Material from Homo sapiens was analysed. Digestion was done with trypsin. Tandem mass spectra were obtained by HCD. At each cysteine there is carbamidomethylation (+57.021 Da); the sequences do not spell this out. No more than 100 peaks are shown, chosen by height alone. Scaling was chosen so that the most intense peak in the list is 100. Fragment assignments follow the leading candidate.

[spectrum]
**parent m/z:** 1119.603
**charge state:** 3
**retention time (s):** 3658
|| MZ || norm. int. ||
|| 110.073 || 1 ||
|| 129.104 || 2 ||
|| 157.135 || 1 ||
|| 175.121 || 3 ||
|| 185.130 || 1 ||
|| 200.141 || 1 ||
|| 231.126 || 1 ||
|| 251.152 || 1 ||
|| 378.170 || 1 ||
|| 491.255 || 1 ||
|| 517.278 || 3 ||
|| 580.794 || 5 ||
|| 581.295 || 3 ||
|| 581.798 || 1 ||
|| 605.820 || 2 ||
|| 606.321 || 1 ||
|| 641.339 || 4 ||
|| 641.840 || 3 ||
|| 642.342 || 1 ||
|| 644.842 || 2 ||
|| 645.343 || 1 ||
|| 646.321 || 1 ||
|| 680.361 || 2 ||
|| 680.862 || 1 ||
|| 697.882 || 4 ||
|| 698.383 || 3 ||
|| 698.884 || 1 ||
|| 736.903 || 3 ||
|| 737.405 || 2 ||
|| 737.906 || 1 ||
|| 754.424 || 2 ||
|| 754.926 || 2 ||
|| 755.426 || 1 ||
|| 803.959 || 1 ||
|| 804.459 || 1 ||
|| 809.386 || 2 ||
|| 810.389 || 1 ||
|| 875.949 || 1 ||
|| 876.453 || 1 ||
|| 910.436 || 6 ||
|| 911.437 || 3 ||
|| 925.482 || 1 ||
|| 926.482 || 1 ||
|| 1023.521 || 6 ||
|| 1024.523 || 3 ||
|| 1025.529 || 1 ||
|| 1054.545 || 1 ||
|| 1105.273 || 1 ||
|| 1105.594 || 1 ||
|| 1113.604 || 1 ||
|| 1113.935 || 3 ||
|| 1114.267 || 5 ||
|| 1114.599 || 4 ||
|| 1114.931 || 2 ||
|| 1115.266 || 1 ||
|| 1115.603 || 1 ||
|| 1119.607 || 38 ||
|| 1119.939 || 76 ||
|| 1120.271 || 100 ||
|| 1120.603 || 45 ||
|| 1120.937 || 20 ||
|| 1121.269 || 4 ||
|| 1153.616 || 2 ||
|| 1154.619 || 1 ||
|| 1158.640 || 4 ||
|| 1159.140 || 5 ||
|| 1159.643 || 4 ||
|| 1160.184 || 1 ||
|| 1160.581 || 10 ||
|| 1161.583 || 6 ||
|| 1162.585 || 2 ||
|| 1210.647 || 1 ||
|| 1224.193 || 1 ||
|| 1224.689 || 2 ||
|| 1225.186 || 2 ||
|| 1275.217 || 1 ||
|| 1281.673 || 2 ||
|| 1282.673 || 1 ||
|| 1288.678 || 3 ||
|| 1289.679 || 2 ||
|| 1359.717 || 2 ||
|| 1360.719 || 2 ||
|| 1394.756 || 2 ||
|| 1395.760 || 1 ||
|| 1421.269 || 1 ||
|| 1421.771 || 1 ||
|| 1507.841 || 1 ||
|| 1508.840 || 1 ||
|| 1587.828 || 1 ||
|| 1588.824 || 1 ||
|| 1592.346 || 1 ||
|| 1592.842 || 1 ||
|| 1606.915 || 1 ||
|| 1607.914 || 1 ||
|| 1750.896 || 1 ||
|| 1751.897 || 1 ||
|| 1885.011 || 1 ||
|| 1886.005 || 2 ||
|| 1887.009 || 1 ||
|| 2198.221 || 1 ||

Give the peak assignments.
m/z 175.121: y1
m/z 517.278: y4
m/z 646.321: y5
m/z 809.386: y6
m/z 910.436: y7
m/z 1023.521: y8
m/z 1160.581: y9
m/z 580.794: y9^2
m/z 1288.678: y10
m/z 644.842: y10^2
m/z 1359.717: y11
m/z 680.361: y11^2
m/z 736.903: y12^2
m/z 1587.828: y13
m/z 1750.896: y14
m/z 875.949: y14^2
m/z 925.482: y15^2
m/z 185.130: b2
m/z 926.482: b8
m/z 1054.545: b10
m/z 1153.616: b11
m/z 605.820: b12^2
m/z 1281.673: b13
m/z 641.339: b13^2
m/z 1394.756: b14
m/z 697.882: b14^2
m/z 1507.841: b15
m/z 754.424: b15^2
m/z 1606.915: b16
m/z 803.959: b16^2
m/z 1885.011: b18
m/z 1224.193: b23^2
m/z 1158.640: b22-18^2
m/z 157.135: a2
m/z 1113.604: parent-18^3
m/z 1113.935: parent-17^3
m/z 1119.607: parent^3
m/z 200.141: internal AK
m/z 251.152: internal HL
m/z 378.170: internal VYD
m/z 491.255: internal LVYD
m/z 110.073: H immonium
m/z 581.295: y9^2+i
m/z 581.798: y9^2+2i
m/z 606.321: b12^2+i
m/z 641.840: b13^2+i
m/z 642.342: b13^2+2i
m/z 645.343: y10^2+i
m/z 680.862: y11^2+i
m/z 698.383: b14^2+i
m/z 698.884: b14^2+2i
m/z 737.405: y12^2+i
m/z 737.906: y12^2+2i
m/z 754.926: b15^2+i
m/z 755.426: b15^2+2i
m/z 804.459: b16^2+i
m/z 810.389: y6+i
m/z 876.453: y14^2+i
m/z 911.437: y7+i
m/z 1024.523: y8+i
m/z 1025.529: y8+2i
m/z 1114.267: parent-17^3+i
m/z 1114.599: parent-17^3+2i
m/z 1114.931: parent-17^3+3i
m/z 1119.939: parent^3+i
m/z 1120.271: parent^3+2i
m/z 1120.603: parent^3+3i
m/z 1154.619: b11+i
m/z 1159.140: b22-18^2+i
m/z 1159.643: b22-18^2+2i
m/z 1161.583: y9+i
m/z 1162.585: y9+2i
m/z 1224.689: b23^2+i
m/z 1225.186: b23^2+2i
m/z 1282.673: b13+i
m/z 1289.679: y10+i
m/z 1360.719: y11+i
m/z 1395.760: b14+i
m/z 1508.840: b15+i
m/z 1588.824: y13+i
m/z 1607.914: b16+i
m/z 1751.897: y14+i
m/z 1886.005: b18+i
m/z 1887.009: b18+2i

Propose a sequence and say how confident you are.
AITSAYYRGAVGALLVYDIAKHLTYENVER - 0.99